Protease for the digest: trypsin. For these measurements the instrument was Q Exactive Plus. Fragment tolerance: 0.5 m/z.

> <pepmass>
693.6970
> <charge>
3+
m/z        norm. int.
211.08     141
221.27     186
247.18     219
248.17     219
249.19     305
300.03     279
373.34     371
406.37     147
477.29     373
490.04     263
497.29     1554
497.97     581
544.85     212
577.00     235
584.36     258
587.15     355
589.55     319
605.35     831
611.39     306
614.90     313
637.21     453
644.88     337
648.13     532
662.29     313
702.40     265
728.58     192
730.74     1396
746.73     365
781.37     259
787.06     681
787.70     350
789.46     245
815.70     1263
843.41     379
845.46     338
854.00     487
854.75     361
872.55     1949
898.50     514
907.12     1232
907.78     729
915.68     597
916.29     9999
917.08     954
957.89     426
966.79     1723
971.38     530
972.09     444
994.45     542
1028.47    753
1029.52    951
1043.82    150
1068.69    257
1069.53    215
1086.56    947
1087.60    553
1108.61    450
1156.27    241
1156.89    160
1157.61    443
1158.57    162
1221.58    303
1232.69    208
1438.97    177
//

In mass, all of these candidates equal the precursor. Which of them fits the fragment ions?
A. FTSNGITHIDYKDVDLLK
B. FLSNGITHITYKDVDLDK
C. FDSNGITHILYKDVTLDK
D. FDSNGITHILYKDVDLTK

Best fit: A

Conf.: 99%
Fragment ions: b2 249.19, y3 373.34, y8(2+) 497.29, y16-18(3+) or y16-17(3+) 605.35, y6 702.40, y12(2+) 730.74, y13(2+) 787.06, y14(2+) 815.70, b15(2+) 854.00, y15(2+) 872.55, y16-18(2+) 907.12, y16(2+) 916.29, y17(2+) 966.79, b9 971.38, b10 1086.56, b10 isotope 1087.60, y9 1108.61